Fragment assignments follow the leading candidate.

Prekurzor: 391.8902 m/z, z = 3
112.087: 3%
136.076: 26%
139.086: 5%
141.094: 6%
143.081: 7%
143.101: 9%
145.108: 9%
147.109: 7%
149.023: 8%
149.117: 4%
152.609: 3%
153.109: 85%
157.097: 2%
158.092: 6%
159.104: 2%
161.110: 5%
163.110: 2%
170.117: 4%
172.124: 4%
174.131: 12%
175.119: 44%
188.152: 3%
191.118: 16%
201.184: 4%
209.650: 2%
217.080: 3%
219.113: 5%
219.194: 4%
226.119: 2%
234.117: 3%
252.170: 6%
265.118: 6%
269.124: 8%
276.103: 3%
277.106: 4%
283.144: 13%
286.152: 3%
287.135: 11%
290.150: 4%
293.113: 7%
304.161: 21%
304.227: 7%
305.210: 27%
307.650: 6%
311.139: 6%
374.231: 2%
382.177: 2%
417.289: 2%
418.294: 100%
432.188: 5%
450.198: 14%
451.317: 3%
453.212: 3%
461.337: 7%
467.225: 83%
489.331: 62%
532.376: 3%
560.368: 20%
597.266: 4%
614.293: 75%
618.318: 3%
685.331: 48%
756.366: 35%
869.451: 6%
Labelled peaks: 175.119 y1; 304.161 y2; 467.225 y3; 234.117 y3++; 614.293 y4; 307.650 y4++; 685.331 y5; 756.366 y6; 418.294 b1; 489.331 b2; 560.368 b3; 158.092 y1-NH3; 286.152 y2-H2O; 287.135 y2-NH3; 450.198 y3-NH3; 597.266 y4-NH3; 461.337 a2; 532.376 a3; 143.081 int(AA); 191.118 int(AF-CO); 219.113 int(AF); 265.118 int(YE-CO); 283.144 int(FY-CO); 290.150 int(AAF); 293.113 int(YE); 311.139 int(FY); 382.177 int(AFY); 453.212 int(AAFY); 112.087 immonium R-NH3; 136.076 immonium Y; 305.210 whole tag
Peptide: [iTRAQ8plex]-LAAFYER
Reliability: almost certain
Modified residues: an iTRAQ 8-plex tag on the N-terminus; Chemical formula: C48[13C]7H84N13[15N]O14; Calculated mass: 1172.6497 Da; Explained intensity: 74%; Cleavages seen: 6 of 6; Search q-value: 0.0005; Protein match: H(+)-transporting two-sector ATPase (PTTT1_LOCUS9686, A0A8J9X105); Neutral mass: 1172.649 Da; Order not fixed by the main ion series: none

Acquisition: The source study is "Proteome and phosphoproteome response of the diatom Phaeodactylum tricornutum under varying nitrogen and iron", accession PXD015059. Species sampled: Phaeodactylum tricornutum. Sample details: material: cells. Protein cleavage by trypsin. MS used: LTQ Orbitrap Velos.